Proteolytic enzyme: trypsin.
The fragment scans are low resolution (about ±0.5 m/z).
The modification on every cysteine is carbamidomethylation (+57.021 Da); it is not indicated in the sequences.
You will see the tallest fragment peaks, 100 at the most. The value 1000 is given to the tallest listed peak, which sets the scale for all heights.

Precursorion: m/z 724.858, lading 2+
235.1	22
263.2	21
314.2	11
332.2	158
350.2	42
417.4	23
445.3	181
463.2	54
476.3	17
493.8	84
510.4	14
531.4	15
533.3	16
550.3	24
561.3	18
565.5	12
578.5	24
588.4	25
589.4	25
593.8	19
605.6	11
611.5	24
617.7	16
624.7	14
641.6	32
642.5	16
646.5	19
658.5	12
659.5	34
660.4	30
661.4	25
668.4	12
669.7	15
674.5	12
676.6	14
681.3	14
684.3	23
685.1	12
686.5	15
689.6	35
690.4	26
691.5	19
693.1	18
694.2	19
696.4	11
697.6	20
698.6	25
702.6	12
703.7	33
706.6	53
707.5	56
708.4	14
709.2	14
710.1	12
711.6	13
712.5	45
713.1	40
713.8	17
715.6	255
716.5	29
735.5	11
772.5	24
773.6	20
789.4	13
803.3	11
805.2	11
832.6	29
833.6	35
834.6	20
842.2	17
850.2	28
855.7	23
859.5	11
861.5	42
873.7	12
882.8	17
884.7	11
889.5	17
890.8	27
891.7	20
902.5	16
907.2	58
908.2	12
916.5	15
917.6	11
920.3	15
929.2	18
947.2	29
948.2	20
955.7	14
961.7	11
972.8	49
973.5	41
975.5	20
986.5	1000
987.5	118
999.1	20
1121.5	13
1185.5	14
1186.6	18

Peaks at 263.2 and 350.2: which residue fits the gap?
Measured gap 87.0 versus residue mass 87.0: a match to serine (S).

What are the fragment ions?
{"y8+": 832.6, "y10+ +PG": 986.5, "y10++": 493.8, "y11++ +I": 550.3, "b2+ +DF": 263.2, "b3+ +S": 350.2, "b4+ +I": 463.2, "b3-H2O+": 332.2, "a2+": 235.1, "a6+": 589.4, "b4-H2O+ or y9++": 445.3, "precursor-H2O++": 715.6, "y10+ iso1": 987.5}

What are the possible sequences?
#1 DFSIPGGELGPTMK (prob. 99%)

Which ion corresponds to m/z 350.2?
The peak at m/z 350.2 is b3+: the first 3 residues (DFS), charge 1+.